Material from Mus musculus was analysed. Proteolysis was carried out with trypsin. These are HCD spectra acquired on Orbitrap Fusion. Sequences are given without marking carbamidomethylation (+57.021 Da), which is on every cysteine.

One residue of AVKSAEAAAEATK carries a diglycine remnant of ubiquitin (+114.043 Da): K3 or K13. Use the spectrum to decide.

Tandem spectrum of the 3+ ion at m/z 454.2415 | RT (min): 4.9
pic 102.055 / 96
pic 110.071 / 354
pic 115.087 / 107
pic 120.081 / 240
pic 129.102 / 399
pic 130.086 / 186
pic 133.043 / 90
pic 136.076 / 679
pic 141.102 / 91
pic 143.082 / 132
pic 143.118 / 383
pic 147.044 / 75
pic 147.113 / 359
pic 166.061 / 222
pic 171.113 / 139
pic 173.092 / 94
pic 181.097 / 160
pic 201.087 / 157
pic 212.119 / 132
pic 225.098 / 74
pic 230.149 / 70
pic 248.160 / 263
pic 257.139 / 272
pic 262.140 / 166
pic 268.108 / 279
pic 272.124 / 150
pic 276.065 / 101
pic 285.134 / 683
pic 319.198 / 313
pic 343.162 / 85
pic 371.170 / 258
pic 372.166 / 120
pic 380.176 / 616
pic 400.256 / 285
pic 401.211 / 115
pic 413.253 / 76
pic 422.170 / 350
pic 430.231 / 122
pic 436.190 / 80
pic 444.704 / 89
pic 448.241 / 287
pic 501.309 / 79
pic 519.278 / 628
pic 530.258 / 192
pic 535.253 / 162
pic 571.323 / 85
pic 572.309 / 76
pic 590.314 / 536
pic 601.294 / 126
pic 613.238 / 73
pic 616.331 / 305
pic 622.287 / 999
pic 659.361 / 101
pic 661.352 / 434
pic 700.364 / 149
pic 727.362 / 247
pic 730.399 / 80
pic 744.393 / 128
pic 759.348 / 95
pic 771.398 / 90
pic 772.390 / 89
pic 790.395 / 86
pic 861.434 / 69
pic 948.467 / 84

AVK[GG]SAEAAAEATK, with K3 as the site. The assignment to K3 agrees with y5 at 519.278, y6 at 590.314 and y7 at 661.352, while the assignment to K13 does not.

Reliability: 0.99
Fragment annotation: 519.278 y5, 590.314 y6, 661.352 y7, 129.102 y1-H2O, 143.118 a2, 147.113 y1, 319.198 y3, 448.241 y4, 248.160 y2, 530.258 int K[GG]SAE, 130.086 y1-NH3, 272.124 int AEA, 700.364 b6, 171.113 b2, 430.231 y4-H2O, 102.055 immonium E, 771.398 b7, 772.390 y8-H2O, 790.395 y8, 571.323 b5, 343.162 int AEAA, 948.467 y10, 413.253 b3, 572.309 y6-H2O, 230.149 y2-H2O, 861.434 y9